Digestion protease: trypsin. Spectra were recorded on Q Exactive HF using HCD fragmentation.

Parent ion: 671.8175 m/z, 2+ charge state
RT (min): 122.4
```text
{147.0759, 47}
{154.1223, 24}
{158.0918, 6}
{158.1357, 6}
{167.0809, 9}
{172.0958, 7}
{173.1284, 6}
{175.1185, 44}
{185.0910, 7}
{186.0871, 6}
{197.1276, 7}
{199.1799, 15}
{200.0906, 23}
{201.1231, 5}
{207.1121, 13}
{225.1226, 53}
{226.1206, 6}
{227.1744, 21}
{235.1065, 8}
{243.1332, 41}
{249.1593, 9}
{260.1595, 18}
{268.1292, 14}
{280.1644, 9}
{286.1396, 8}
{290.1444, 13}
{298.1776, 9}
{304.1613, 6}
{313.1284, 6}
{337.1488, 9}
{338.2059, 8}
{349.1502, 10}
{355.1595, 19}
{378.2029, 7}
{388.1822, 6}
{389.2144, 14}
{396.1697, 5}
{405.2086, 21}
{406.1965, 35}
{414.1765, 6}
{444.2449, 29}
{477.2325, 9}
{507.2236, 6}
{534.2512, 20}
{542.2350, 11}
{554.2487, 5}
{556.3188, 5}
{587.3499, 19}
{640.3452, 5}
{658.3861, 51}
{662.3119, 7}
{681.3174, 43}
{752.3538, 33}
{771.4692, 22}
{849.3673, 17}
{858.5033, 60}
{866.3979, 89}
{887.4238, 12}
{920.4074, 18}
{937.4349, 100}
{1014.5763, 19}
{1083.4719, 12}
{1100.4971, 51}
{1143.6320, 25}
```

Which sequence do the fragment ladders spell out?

A neutral mass of 1341.620 Da follows from the precursor at m/z 671.8175 with charge 2+.

From the C-terminus, the y series, with water plus one proton (19.018) as its origin:
y1 175.1185: +156.1007 = R
y2 304.1613: +129.0428 = E
y3 405.2086: +101.0473 = T
y4 534.2512: +129.0426 = E
y5 681.3174: +147.0662 = F
y6 752.3538: +71.0364 = A
y7 866.3979: +114.0441 = N
y8 937.4349: +71.0370 = A
y9 1100.4971: +163.0622 = Y
From the last y ion to the whole peptide (MH+): 242.13 = a gap consistent with E + L/I, or K + N

b-ion series, N-terminus onward, starting at 1.007 (a proton):
b2 243.1332: +242.1259 = a gap consistent with E + L/I, or K + N
b3 406.1965: +163.0633 = Y
b4 477.2325: +71.0360 = A
b6 662.3119: +185.0794 = a gap consistent with A + N, or G + Q

Result: (242.1259 Da)YANAFETER, incomplete where a mass is shown.

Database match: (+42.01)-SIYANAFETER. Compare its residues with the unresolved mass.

242.1259: (+42.01)-SI, 242.127 by calculation
Total: 1341.620 Da calculated, 1341.620 Da from the precursor.

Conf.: confident, 99%
Labelled peaks: 158.0918: y1-NH3, 175.1185: y1, 186.0871: int. AN, 207.1121: int. YA-CO, 225.1226: b2-H2O, 235.1065: int. YA, 243.1332: b2, 304.1613: y2, 349.1502: int. YAN, 378.2029: a3, 388.1822: b3-H2O, 405.2086: y3, 406.1965: b3, 477.2325: b4, 534.2512: y4, 542.2350: y9-NH3++, 662.3119: b6, 681.3174: y5, 752.3538: y6, 849.3673: y7-NH3, 866.3979: y7, 920.4074: b8-H2O, 937.4349: y8, 1083.4719: y9-NH3, 1100.4971: y9